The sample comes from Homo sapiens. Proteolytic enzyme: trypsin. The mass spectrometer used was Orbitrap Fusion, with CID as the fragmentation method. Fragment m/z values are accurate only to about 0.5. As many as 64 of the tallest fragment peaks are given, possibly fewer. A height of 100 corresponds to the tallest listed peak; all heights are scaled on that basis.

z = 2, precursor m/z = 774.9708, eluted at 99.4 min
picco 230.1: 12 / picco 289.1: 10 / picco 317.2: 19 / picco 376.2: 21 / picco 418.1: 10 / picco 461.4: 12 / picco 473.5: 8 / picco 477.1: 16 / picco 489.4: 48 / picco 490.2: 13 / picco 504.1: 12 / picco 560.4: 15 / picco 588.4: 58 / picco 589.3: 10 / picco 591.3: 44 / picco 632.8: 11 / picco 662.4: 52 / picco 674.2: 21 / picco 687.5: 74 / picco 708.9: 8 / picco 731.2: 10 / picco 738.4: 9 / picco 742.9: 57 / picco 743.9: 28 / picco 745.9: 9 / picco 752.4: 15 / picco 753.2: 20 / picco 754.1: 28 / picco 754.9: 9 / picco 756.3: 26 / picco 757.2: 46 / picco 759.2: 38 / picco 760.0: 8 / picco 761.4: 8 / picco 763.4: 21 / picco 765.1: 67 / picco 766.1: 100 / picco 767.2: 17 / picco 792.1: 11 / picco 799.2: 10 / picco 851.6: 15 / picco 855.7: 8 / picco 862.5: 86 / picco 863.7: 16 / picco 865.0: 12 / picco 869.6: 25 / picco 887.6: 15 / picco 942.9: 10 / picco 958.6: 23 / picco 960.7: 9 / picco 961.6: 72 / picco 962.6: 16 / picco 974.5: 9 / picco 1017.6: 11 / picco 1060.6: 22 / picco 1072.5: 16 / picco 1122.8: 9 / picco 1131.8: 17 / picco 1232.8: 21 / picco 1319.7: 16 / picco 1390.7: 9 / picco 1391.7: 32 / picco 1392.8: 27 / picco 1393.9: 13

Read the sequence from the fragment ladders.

With m/z 774.9708 and charge 2+, the precursor has a neutral mass of 1547.927 Da.

y series from the C-terminal end, starting value H2O + H+ (19.018):
y1 376.2: +357.2 = K(+229.16)
y3 591.3: +215.1 = possibly N + T, or Q + S (order not shown)
y4 662.4: +71.1 = A
y6 862.5: +200.1 = possibly A + E, or L/I + S, or T + V (order not shown)
y7 961.6: +99.1 = V
y8 1060.6: +99.0 = V
y9 1131.8: +71.2 = A
y10 1232.8: +101.0 = T
What is left from the last y ion to MH+: 316.1 = S with the terminal +229.16

The b-ion series, read from the N-terminus, with a start of 1.007 (one proton):
b1 317.2: +316.2 = S with the terminal +229.16
b2 418.1: +100.9 = T
b3 489.4: +71.3 = A
b4 588.4: +99.0 = V
b5 687.5: +99.1 = V
b7 887.6: +200.1 = possibly A + E, or L/I + S, or T + V (order not shown)
b8 958.6: +71.0 = A
b9 1072.5: +113.9 = N
Spacing between the final b ion and MH+ minus water: 458.4 = possibly K(+229.16) + T (order not shown)

Joining the ladders at b 1072.5 and y 376.2: 101.2 = T

These singly charged ions give only part of the sequence: (tmt)-STAVV[200.1]ANTK(tmt).

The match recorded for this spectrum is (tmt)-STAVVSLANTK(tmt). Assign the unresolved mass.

200.1: SL, 200.116 by calculation
Its calculated mass is 1547.929 Da, and the precursor gives 1547.927.

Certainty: very strong, 99%
Assigned peaks: {"b1": 317.2, "y1": 376.2, "b2": 418.1, "a3": 461.4, "b3": 489.4, "b3 M+1": 490.2, "a4": 560.4, "b4": 588.4, "b4 M+1": 589.3, "y3": 591.3, "y4": 662.4, "b5": 687.5, "precursor-18^2": 766.1, "y6": 862.5, "y6 M+1": 863.7, "b7-18": 869.6, "b7": 887.6, "b8": 958.6, "y7": 961.6, "y7 M+1": 962.6, "y8": 1060.6, "b9": 1072.5, "y9": 1131.8, "y10": 1232.8}